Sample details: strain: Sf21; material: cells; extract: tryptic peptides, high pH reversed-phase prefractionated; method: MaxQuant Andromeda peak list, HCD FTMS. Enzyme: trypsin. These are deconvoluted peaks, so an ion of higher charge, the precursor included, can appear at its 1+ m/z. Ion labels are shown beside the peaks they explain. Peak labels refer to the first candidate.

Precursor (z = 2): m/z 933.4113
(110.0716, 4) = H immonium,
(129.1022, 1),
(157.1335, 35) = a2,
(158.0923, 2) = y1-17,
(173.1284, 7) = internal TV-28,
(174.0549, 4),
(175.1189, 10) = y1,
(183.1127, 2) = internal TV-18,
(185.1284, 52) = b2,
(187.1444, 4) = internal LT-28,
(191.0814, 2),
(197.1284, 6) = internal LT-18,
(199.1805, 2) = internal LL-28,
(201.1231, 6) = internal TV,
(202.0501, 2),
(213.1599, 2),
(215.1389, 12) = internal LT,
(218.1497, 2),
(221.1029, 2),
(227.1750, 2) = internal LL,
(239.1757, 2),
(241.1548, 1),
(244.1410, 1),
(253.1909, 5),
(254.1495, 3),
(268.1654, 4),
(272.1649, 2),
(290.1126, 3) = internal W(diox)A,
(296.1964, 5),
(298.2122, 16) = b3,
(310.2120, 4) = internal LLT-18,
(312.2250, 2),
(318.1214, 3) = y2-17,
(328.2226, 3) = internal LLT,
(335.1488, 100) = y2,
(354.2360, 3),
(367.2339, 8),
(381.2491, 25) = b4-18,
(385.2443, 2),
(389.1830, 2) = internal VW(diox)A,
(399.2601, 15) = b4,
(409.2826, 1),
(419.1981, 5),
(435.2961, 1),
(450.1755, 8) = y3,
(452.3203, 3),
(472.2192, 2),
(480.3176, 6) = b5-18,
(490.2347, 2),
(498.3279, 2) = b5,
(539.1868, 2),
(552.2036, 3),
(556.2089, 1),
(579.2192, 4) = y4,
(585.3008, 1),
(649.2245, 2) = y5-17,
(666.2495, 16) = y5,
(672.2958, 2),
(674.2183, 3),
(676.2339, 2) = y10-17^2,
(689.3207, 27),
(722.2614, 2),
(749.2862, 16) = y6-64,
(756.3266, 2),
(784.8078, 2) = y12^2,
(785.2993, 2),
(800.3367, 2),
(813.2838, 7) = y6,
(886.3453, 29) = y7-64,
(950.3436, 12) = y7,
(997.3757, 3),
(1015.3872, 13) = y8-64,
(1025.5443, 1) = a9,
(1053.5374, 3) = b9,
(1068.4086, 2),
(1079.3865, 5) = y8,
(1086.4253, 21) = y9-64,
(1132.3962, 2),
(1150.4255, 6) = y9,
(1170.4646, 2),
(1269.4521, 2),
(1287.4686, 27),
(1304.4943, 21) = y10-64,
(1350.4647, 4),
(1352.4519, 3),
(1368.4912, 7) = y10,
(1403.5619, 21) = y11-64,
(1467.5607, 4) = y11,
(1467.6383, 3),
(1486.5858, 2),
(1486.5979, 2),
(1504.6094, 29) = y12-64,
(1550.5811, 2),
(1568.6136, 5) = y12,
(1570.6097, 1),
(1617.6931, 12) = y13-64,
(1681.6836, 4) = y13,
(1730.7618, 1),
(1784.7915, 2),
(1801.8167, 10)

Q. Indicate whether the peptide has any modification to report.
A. The answer is yes: dioxidation on W6, oxidation on M10 and carbamidomethylation on C14.

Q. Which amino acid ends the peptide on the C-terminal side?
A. Arginine, written R.

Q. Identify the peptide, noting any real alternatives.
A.
  ALLTVW(diox)AEHM(ox)SEDC(cam)R [0.90]